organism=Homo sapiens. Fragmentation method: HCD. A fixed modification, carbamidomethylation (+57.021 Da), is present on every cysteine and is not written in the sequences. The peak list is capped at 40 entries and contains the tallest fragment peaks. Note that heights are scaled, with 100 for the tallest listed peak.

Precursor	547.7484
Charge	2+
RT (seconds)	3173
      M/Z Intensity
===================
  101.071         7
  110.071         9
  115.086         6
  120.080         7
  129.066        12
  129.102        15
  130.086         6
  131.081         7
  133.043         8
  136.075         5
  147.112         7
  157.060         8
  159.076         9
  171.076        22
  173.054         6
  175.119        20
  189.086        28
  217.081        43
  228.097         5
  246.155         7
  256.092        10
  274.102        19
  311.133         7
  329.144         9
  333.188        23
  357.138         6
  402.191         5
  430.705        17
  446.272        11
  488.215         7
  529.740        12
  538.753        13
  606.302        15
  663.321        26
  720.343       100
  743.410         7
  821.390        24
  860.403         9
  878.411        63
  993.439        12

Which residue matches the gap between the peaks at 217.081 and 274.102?
The gap is 57.021, which matches glycine (G), residue mass 57.021.

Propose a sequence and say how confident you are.
TDGTGGCISAR [0.99]

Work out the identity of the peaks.
m/z 131.081: int(GT-CO)
m/z 133.043: Imm-C(cam)
m/z 159.076: int(GT)
m/z 173.054: int(DG)
m/z 175.119: y(1)
m/z 189.086: a(2)
m/z 217.081: b(2)
m/z 246.155: y(2)
m/z 256.092: b(3)-H2O
m/z 274.102: b(3)
m/z 333.188: y(3)
m/z 357.138: b(4)-H2O
m/z 402.191: y(8)-H2O 2+
m/z 430.705: y(9)-H2O 2+
m/z 446.272: y(4)
m/z 488.215: y(10)-H2O 2+
m/z 606.302: y(5)
m/z 663.321: y(6)
m/z 720.343: y(7)
m/z 821.390: y(8)
m/z 860.403: y(9)-H2O
m/z 878.411: y(9)
m/z 993.439: y(10)

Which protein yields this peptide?
Mucin-5AC (MUC5AC, P98088), residues 1294 to 1304.

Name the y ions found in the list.
y1, y2, y3, y4, y5, y6, y7, y8, y9 and y10.